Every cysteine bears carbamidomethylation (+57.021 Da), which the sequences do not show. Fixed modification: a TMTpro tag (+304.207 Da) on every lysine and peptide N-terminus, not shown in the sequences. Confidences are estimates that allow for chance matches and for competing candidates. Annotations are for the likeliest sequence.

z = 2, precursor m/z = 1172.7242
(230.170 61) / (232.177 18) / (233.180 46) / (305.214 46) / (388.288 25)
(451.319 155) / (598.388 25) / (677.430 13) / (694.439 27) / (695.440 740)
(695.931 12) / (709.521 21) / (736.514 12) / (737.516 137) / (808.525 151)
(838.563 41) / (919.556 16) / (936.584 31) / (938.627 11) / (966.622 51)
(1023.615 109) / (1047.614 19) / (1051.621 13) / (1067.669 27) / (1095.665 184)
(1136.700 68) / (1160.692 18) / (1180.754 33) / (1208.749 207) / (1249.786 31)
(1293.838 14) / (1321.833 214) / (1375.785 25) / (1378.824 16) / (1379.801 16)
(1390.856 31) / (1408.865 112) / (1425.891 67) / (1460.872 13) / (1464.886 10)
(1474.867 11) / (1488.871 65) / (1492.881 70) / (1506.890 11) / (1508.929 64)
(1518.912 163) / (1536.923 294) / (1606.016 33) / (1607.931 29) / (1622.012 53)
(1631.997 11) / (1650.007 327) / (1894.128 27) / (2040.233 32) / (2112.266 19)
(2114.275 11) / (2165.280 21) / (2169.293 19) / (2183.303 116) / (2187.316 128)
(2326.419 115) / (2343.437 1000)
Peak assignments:
y1	451.319
y2	598.388
y3	695.440
y4	808.525
y5	936.584
y6	1023.615
y7	1136.700
y8	1249.786
y9	1378.824
y10	1506.890
y11	1607.931
b1	737.516
b2	838.563
b3	966.622
b4	1095.665
b5	1208.749
b6	1321.833
b7	1408.865
b8	1536.923
b9	1650.007
b11	1894.128
y3-H2O	677.430
y5-NH3	919.556
y10-H2O	1488.871
b7-H2O	1390.856
b7-H2O^2	695.931
b8-H2O	1518.912
b9-H2O	1631.997
a1	709.521
a3	938.627
a4	1067.669
a5	1180.754
a6	1293.838
a8	1508.929
a9	1622.012
tag ion	305.214
ID: KTQEILSQLPFK
Conf.: 0.99
Lower-ranked matches: none
Elemental formula: C90[13C]21H185N19[15N]6O28; Precursor error: -0.4 ppm; Matched intensity: 65%; Cleavages seen: 11 of 11; Neutral mass: 2343.434 Da; Residues whose order the peaks leave open: none

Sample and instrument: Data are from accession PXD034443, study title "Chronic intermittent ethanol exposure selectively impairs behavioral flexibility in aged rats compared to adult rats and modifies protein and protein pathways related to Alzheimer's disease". The sample was prepared from Rattus norvegicus. The sample: material: hippocampus; time: aged (70 weeks old at start); tmt mix: ethanol gavage and water gavage rats; fraction: 19. Enzyme: trypsin. Spectrometer: Q Exactive HF.